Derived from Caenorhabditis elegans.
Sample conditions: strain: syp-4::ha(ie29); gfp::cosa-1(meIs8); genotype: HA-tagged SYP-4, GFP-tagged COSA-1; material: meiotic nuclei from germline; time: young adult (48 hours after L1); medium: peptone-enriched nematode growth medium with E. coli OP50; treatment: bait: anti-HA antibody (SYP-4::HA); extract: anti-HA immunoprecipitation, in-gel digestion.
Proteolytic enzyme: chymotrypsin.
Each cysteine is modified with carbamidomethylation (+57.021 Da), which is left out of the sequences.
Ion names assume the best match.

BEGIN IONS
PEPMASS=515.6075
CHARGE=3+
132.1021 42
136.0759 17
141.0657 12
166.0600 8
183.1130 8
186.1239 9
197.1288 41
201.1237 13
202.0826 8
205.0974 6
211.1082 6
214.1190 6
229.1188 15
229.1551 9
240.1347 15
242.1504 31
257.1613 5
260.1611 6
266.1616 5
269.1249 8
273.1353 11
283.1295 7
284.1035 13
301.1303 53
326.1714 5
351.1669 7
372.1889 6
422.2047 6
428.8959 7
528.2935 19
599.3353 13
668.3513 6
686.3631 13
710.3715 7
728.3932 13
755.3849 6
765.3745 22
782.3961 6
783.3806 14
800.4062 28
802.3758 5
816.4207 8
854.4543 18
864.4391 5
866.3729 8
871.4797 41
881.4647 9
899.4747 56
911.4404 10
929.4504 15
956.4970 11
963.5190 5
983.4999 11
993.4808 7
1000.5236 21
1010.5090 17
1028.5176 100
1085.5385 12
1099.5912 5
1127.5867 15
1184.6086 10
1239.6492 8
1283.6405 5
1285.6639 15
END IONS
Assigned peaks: y1 +L (132.10) | y2 +Q (260.16) | b2 +YH (301.13) | b4 +KV (528.29) | b5 +A (599.34) | b6 +S (686.36) | b7 +N (800.41) | b8 +V (899.47) | b9 +E (1028.52) | b10 +V (1127.59) | b11 +G (1184.61) | b12 +T (1285.66) | y2-H2O (242.15) | y9-NH3 (929.45) | b6-H2O (668.35) | b7-H2O (782.40) | b7-NH3 (783.38) | b8-H2O (881.46) | b9-H2O (1010.51) | a2 (273.14) | a8 (871.48) | a9 (1000.52) | a10 (1099.59) | internal NV-CO (186.12) | internal VE-CO (201.12) | internal SN (202.08) | internal VE-H2O (211.11) | internal NV (214.12) | internal VE (229.12) | internal HK (266.16) | internal VASN (372.19) | imm Y (136.08)
Possible peptides:
#1 YHKVASNVEVGTQL - 99%
Modified residues: none; Chemical formula: C68H109N19O22; Theoretical neutral mass: 1543.7995 Da; Error: +0.8 ppm; Protein match: Probable voltage-dependent anion-selective channel (vdac-1, Q21752); Residues: 195-208; Species: Caenorhabditis elegans; Stretches of unproven order: Y1-H2, K3-V4